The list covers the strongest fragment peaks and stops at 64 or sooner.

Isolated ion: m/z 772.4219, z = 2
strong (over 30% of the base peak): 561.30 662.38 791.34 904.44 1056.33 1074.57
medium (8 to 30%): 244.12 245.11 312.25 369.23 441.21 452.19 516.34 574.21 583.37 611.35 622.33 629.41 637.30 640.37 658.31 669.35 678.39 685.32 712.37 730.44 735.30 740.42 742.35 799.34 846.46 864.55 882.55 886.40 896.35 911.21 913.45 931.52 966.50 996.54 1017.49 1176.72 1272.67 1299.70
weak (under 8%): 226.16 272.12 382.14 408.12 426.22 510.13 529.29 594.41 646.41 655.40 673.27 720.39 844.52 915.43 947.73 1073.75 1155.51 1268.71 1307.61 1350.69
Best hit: VATPTGIIETPTTSR (confidence 0.99)
Mods: none
Elemental formula: C66H114N18O24
Monoisotopic mass: 1542.8253 Da
Mass error: +2.5 ppm
Bond coverage: 8 of 14
Measured neutral mass: 1542.829 Da
Peak annotations: 561.30: y5, 662.38: y6, 791.34: y7, 904.44: y8, 1017.49: y9, 1074.57: y10, 1272.67: y12, 637.30: y12++, 272.12: b3, 369.23: b4, 640.37: b7, 882.55: b9, 245.11: y2-NH3, 678.39: y13-H2O++, 452.19: b5-H2O, 622.33: b7-H2O, 864.55: b9-H2O, 244.12: a3 or y2-H2O

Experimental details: Species: Leishmania donovani. Experimental condition: strain: HU3; material: promastigote cells; time: mid-logarithmic growth phase; medium: RPMI with 10% fetal bovine serum and hemin. The sample was digested using trypsin. Data acquired on LTQ Orbitrap Velos. Fragments were measured at unit resolution, so match them within 0.5 m/z.